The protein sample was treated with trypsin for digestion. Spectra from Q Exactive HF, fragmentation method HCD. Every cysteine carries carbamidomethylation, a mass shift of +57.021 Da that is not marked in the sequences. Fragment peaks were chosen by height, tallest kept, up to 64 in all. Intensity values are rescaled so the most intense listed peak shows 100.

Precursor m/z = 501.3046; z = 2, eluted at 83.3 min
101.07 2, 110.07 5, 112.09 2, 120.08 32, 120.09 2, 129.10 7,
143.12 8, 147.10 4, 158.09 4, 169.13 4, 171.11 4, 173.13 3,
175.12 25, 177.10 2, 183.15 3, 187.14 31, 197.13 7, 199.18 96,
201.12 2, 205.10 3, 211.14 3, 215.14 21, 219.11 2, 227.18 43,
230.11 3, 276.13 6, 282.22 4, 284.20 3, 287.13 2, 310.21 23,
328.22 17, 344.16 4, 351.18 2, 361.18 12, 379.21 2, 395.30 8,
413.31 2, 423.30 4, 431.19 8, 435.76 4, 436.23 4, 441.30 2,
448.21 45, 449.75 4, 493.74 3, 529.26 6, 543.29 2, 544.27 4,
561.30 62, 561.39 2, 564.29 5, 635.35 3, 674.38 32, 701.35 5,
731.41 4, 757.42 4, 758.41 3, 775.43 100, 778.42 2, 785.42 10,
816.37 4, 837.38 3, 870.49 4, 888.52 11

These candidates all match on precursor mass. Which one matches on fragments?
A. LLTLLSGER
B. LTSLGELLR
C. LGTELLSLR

Answer: A

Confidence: confident
Interpreted peaks:
ion	m/z
y7+	775.43
a2+	199.18
y5+	561.30
y4+	448.21
b2+	227.18
y6+	674.38
internal LT-CO	187.14
y1+	175.12
b3-H2O+	310.21
internal LT	215.14
b3+	328.22
y3+	361.18
y8+	888.52
y4-NH3+	431.19
internal LT-H2O	197.13
y8-H2O++	435.76
y7-H2O+	757.42
b4-H2O+	423.30
y3-NH3+	344.16
y5-NH3+	544.27
y1-NH3+	158.09
y7-NH3+	758.41
internal LS-CO	173.13
internal LS	201.12
y7-H2O++	379.21
a4+	413.31
imm R-NH3	112.09
y2-NH3+	287.13
y5-H2O+	543.29
b4+	441.30